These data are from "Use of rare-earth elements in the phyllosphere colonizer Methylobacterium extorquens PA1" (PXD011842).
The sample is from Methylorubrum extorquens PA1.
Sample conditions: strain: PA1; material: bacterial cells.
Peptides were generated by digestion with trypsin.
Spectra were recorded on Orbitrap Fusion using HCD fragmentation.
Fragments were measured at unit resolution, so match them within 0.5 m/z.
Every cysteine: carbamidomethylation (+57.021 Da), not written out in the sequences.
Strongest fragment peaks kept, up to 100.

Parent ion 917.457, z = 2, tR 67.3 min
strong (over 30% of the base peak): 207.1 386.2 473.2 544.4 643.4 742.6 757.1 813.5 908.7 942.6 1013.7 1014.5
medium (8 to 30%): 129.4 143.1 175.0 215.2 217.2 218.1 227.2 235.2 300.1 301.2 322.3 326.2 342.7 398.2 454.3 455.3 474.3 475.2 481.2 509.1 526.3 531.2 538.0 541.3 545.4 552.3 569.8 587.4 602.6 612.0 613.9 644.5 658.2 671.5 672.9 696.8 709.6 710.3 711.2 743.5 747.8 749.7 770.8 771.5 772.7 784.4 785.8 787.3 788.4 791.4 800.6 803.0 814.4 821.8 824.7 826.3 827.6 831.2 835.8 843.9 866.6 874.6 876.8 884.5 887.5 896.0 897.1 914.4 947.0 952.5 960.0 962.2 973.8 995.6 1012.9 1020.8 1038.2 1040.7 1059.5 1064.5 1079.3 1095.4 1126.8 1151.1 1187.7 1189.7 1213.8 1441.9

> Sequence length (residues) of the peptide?
Residue count: 18.

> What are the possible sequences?
SFSPDSSLAEAVVASPNR
Match probability: 0.99

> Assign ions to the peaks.
386.2 y3+; 473.2 y4+; 544.4 y5+; 643.4 y6+; 742.6 y7+; 813.5 y8+; 942.6 y9+; 1013.7 y10+; 1126.8 y11+; 1213.8 y12+; 757.1 y15++; 800.6 y16++; 235.2 b2+; 322.3 b3+; 455.3 y4-H2O+; 995.6 y10-H2O+; 217.2 b2-H2O+; 207.1 a2+; 908.7 p-H2O++; 474.3 y4+ isotope; 545.4 y5+ isotope; 644.5 y6+ isotope; 743.5 y7+ isotope; 814.4 y8+ isotope; 1014.5 y10+ isotope